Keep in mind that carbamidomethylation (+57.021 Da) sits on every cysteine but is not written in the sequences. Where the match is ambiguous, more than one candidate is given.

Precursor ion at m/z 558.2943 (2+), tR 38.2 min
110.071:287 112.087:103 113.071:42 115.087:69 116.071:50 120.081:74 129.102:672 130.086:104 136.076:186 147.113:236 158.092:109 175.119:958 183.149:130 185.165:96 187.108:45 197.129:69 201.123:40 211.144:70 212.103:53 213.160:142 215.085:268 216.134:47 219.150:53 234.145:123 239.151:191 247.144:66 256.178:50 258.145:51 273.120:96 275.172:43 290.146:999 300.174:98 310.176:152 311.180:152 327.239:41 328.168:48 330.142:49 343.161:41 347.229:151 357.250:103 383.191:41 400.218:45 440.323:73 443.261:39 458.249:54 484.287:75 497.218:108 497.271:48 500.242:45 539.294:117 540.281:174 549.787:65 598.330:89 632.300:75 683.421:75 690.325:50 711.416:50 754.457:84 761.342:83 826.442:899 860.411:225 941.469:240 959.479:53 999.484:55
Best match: VRVENIDDR
Est. probability: 0.99
Mods: none; Monoisotopic mass: 1114.5731 Da; Precursor error: +0.9 ppm; Matched intensity: 49%; Cleavages seen: 7 of 8; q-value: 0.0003; Order not fixed by the main ion series: V1-R2
Assigned peaks:
| m/z | ion |
|---|---|
| 112.09 | imm(R-NH3) |
| 158.09 | y(1)-NH3 |
| 175.12 | y(1) |
| 239.15 | b(2)-NH3 |
| 256.18 | b(2) |
| 273.12 | y(2)-NH3 |
| 290.15 | y(2) |
| 343.16 | VEN internal |
| 484.29 | b(4) |
| 500.24 | y(4)-H2O |
| 549.79 | p-NH3^2+ |
| 598.33 | b(5) |
| 632.30 | y(5) |
| 683.42 | a(6) |
| 711.42 | b(6) |
| 761.34 | y(6) |
| 826.44 | b(7) |
| 860.41 | y(7) |
| 941.47 | b(8) |
| 999.48 | y(8)-NH3 |

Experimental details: The peptides result from digestion with trypsin. For these measurements the instrument was Orbitrap Exploris 480 and fragmentation was done by HCD.